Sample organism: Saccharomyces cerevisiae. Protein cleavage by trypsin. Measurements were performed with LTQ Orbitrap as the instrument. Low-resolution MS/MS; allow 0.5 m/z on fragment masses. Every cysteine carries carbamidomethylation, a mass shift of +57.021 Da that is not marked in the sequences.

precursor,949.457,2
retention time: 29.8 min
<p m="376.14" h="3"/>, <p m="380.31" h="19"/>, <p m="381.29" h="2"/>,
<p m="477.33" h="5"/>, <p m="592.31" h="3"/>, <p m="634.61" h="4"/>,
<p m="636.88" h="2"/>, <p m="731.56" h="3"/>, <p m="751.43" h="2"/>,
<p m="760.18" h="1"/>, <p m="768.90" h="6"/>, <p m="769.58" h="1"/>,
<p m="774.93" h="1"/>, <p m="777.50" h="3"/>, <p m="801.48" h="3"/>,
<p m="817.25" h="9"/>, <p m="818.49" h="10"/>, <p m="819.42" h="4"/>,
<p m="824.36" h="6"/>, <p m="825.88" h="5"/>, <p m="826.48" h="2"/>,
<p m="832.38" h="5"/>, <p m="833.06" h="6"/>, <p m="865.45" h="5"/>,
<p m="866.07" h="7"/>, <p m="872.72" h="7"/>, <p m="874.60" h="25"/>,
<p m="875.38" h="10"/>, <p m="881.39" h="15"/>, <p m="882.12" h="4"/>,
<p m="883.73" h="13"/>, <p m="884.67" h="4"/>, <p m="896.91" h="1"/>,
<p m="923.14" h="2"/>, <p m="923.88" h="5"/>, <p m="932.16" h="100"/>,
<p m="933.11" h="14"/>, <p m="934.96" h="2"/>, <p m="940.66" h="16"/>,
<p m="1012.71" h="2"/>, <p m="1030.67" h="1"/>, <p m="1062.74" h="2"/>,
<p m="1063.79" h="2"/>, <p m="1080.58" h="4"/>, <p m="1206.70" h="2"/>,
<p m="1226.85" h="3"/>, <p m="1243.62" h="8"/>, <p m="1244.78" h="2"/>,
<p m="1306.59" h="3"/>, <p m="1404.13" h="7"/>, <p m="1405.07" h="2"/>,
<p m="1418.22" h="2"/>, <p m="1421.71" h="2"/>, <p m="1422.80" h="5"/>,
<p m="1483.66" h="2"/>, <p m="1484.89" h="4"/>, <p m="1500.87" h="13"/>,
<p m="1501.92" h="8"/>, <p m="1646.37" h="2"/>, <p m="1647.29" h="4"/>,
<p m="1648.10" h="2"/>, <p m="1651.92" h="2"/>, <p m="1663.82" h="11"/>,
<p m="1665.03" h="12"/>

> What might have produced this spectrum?
HPYAWPVTKPEDTKDN - very strong, 99%

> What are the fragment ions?
* 376.14 = y_3
* 380.31 = b_3-H2O
* 381.29 = b_3-H2O 13C
* 477.33 = y_4
* 592.31 = y_5
* 801.48 = y_7-NH3
* 818.49 = y_7
* 819.42 = y_7 13C
* 832.38 = y_14^2
* 874.60 = b_15-H2O^2
* 881.39 = y_15^2
* 883.73 = b_15^2
* 940.66 = precursor-H2O^2
* 1062.74 = b_9-H2O
* 1080.58 = b_9
* 1243.62 = y_11
* 1244.78 = y_11 13C
* 1306.59 = b_11
* 1421.71 = b_12
* 1500.87 = y_13
* 1501.92 = y_13 13C
* 1663.82 = y_14

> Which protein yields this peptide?
Glucose-6-phosphate 1-dehydrogenase (ZWF1, P11412), residues 490 to 505.

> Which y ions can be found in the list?
y3, y4, y5, y7, y11, y13, y14 and y15.